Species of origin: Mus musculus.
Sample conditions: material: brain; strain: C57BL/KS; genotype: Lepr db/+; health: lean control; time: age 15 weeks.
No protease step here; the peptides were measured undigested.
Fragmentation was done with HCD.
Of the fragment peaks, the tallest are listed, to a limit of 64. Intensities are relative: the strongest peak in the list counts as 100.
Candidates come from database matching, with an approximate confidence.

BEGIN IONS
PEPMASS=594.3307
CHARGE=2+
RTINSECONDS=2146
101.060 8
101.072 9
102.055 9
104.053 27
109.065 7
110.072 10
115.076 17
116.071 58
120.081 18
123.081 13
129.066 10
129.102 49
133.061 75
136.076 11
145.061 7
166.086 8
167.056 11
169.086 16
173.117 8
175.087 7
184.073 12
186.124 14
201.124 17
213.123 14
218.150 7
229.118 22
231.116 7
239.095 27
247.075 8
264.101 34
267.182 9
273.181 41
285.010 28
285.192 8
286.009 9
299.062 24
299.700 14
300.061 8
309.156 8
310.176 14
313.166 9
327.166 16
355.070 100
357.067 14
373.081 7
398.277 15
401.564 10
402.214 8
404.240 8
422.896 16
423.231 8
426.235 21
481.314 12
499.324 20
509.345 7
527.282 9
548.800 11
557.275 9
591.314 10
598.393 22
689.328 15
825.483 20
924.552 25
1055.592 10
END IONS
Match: GKVLTPTQVMN
Certainty: 99%
Precursor error: +7.4 ppm | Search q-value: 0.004 | Measured neutral mass: 1186.647 Da
Interpreted peaks: Imm-Q 101.072, Imm-M 104.053, y1 133.061, b2 186.124, y2-NH3 247.075, y2 264.101, b3-H2O 267.182, b3 285.192, internal PTQ-H2O 309.156, internal PTQ 327.166, b4 398.277, b8-H2O²⁺ 404.240, internal PTQV 426.235, b5-H2O 481.314, b5 499.324, internal PTQVM 557.275, y6 689.328, b8 825.483, b9 924.552, b10 1055.592